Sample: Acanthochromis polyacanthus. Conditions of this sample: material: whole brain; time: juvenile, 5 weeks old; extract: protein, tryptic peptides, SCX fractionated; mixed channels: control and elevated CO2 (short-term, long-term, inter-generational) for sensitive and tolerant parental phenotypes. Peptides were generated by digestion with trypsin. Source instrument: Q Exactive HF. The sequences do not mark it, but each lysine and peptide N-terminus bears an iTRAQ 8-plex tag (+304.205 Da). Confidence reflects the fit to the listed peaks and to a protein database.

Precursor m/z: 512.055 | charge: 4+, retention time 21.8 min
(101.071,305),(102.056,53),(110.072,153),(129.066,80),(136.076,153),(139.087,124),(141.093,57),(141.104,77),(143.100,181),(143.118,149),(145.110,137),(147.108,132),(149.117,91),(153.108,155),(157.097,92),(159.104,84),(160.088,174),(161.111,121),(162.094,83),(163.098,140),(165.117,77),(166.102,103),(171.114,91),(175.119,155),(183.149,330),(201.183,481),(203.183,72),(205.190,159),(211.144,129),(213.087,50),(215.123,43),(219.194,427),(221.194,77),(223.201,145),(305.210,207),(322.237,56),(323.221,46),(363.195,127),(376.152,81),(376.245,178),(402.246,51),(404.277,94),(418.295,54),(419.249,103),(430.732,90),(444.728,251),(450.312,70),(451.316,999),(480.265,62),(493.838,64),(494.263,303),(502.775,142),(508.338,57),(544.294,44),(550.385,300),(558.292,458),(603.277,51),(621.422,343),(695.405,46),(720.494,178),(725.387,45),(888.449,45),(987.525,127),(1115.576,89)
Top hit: AHPDYVQPLVAVK 99%
Molecular formula: C81[13C]14H153N23[15N]2O24
Cleavages seen: 9 of 12
Source protein: Sodium/potassium-transporting ATPase subunit beta (A0A3Q1EAW8)
Protein positions: 311-323
Peak identities:
(101.071,305) = immonium Q,(102.056,53) = none,(110.072,153) = immonium H,(129.066,80) = none,(136.076,153) = immonium Y,(139.087,124) = none,(141.093,57) = none,(141.104,77) = none,(143.100,181) = none,(143.118,149) = none,(145.110,137) = none,(147.108,132) = none,(149.117,91) = none,(153.108,155) = none,(157.097,92) = none,(159.104,84) = none,(160.088,174) = none,(161.111,121) = none,(162.094,83) = none,(163.098,140) = none,(165.117,77) = none,(166.102,103) = none,(171.114,91) = none,(175.119,155) = none,(183.149,330) = none,(201.183,481) = none,(203.183,72) = none,(205.190,159) = none,(211.144,129) = none,(213.087,50) = none,(215.123,43) = none,(219.194,427) = none,(221.194,77) = none,(223.201,145) = none,(305.210,207) = whole tag,(322.237,56) = none,(323.221,46) = none,(363.195,127) = b4²⁺,(376.152,81) = internal PDY,(376.245,178) = b1,(402.246,51) = none,(404.277,94) = none,(418.295,54) = none,(419.249,103) = none,(430.732,90) = none,(444.728,251) = b5²⁺,(450.312,70) = none,(451.316,999) = y1,(480.265,62) = none,(493.838,64) = none,(494.263,303) = b6²⁺,(502.775,142) = none,(508.338,57) = none,(544.294,44) = none,(550.385,300) = y2,(558.292,458) = b7²⁺,(603.277,51) = internal PDYVQ,(621.422,343) = y3,(695.405,46) = none,(720.494,178) = y4,(725.387,45) = b4,(888.449,45) = b5,(987.525,127) = b6,(1115.576,89) = b7